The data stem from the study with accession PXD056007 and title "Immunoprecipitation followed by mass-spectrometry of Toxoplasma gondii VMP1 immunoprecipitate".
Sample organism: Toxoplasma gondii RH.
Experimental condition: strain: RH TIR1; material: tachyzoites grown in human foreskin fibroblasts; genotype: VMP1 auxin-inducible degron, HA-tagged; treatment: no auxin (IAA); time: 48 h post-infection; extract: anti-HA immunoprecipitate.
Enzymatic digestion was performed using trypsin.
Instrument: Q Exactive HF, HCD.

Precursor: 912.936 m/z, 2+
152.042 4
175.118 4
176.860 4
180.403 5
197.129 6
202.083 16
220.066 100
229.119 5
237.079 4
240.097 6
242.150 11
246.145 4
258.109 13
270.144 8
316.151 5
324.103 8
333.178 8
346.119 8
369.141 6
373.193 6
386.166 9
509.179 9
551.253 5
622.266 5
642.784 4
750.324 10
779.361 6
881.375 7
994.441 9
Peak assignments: {"y2-NH3": 229.119, "y2": 246.145, "y3-NH3": 316.151, "b2": 324.103, "y3": 333.178, "internal C[Carbamidomethyl]GQ": 346.119, "internal LQM": 373.193, "internal QEQ": 386.166, "b4": 509.179, "b5": 622.266, "b6": 750.324, "b7": 881.375, "b8": 994.441}
Top candidate: YC[Carbamidomethyl]GQLQMIQEQISNL
Match confidence: very strong
Modifications: carbamidomethylation on C2 | Formula: C77H125N21O26S2 | Monoisotopic mass: 1823.8546 Da | Share of listed intensity explained: 32% | Backbone bonds with an ion: 8 of 14 | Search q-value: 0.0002 | Precursor neutral mass: 1823.857 Da | Residues whose order the peaks leave open: Y1-C2, G3-Q4, Q9-I12, N14-L15